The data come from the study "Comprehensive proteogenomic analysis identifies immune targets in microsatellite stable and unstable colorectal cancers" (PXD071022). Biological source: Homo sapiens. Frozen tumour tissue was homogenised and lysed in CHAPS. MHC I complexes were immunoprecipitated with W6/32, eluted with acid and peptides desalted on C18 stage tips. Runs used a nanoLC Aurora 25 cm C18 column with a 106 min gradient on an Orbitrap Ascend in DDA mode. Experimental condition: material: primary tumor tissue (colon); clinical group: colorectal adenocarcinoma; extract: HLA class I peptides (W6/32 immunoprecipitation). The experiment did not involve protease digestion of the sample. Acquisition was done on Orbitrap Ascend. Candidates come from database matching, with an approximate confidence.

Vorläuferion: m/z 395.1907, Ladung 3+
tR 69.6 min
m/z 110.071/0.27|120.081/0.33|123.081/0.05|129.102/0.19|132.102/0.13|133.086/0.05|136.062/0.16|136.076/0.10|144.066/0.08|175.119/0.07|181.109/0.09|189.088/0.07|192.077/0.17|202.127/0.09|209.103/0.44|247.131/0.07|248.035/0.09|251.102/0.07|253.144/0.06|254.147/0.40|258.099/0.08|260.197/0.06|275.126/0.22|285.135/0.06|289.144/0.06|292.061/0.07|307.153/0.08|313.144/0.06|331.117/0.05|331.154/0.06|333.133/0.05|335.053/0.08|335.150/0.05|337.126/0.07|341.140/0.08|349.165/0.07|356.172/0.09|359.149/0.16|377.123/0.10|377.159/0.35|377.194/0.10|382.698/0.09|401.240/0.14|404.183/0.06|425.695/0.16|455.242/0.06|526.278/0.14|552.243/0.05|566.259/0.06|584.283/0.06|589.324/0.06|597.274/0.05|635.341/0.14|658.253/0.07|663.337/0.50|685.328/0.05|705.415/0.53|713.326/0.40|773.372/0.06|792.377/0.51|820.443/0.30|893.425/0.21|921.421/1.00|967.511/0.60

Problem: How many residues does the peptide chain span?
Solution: The peptide is 10 residues long.

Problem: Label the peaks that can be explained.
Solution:
imm(H)	110.071
imm(F)	120.081
y1	132.102
a2	181.109
b2	209.103
b3	356.172
internal-HFGI	455.242
b5	526.278
a6	635.341
b6	663.337
b7	792.377
a8	893.425
b8	921.421

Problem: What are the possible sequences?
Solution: AHFGIHEEML (very strong, 99%)

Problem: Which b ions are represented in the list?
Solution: b2, b3, b5, b6, b7 and b8.